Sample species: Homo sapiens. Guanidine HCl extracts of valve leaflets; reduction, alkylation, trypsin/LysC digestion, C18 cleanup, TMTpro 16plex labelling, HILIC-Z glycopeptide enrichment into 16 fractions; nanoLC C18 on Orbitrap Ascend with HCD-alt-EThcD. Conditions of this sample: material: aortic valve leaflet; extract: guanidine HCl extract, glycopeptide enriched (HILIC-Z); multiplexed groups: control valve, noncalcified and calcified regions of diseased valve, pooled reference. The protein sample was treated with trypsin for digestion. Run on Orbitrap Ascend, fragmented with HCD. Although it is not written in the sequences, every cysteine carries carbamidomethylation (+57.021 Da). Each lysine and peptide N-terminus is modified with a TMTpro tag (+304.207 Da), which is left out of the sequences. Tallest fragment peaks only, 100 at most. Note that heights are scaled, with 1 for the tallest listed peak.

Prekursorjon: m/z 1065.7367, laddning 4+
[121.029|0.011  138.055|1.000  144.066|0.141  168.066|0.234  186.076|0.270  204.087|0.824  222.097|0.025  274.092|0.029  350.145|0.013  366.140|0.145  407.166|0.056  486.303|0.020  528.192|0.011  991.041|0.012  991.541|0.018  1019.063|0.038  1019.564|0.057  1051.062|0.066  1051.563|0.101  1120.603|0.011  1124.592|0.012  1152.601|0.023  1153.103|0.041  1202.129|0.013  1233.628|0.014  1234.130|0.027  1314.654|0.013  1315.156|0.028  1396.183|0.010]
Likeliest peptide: not identified
Observed mass: 4258.918 Da